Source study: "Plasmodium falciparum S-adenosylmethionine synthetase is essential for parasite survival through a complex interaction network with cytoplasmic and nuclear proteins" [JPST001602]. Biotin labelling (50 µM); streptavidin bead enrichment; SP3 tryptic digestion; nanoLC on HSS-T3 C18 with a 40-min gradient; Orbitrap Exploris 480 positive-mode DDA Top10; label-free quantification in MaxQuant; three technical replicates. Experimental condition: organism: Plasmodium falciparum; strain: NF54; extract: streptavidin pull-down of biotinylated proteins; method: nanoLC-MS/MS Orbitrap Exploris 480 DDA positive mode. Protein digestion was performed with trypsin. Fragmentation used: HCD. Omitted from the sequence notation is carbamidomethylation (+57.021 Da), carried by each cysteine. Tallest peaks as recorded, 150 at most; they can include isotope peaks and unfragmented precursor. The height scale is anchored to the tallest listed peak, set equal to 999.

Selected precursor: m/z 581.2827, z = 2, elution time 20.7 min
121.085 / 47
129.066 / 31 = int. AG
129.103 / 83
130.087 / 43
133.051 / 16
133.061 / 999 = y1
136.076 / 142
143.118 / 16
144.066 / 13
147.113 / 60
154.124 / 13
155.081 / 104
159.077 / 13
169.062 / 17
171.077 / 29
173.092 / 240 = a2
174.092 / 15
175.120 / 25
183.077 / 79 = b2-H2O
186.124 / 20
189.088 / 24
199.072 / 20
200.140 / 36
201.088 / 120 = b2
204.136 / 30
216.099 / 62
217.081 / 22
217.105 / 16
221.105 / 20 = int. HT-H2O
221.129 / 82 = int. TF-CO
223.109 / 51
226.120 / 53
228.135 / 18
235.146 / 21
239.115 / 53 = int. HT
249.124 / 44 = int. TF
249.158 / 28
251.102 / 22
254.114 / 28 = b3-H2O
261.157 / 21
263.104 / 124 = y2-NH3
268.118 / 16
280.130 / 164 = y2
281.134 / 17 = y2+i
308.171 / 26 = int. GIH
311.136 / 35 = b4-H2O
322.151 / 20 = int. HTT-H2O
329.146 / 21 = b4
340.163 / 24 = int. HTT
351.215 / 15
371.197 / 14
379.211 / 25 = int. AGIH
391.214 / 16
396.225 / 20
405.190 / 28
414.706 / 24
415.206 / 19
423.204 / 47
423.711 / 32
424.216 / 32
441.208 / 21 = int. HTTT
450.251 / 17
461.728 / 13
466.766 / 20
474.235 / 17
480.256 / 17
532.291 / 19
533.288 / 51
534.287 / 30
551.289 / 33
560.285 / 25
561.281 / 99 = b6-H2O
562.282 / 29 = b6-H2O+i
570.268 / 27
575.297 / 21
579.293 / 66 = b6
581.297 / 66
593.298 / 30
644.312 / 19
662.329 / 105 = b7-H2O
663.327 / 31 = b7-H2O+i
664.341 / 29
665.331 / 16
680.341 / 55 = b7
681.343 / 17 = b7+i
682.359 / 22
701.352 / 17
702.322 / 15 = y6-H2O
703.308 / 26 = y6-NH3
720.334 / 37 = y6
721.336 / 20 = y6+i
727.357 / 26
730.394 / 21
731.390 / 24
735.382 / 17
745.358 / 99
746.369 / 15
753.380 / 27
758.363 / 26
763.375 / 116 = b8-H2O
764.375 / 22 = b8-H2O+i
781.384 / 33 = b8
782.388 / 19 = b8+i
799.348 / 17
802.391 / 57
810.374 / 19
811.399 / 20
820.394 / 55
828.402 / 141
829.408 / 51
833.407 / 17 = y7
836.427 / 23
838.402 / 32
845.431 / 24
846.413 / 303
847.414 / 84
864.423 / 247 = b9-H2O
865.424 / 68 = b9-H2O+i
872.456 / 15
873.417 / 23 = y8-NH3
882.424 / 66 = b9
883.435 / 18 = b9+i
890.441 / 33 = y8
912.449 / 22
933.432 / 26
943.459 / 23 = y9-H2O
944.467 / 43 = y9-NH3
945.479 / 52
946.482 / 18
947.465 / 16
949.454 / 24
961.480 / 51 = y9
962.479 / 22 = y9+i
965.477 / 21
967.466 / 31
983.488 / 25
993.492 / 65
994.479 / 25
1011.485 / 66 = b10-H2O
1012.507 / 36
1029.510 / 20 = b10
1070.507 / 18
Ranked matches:
1) EAAGIHTTTFN [99%]
Elemental formula: C50H76N14O18
Calculated monoisotopic mass: 1160.5462 Da
Error: +4.0 ppm
Intensity explained: 52%
Observed mass: 1160.551 Da
Termini: one end was not made by the enzyme
Stretches of unproven order: E1-A2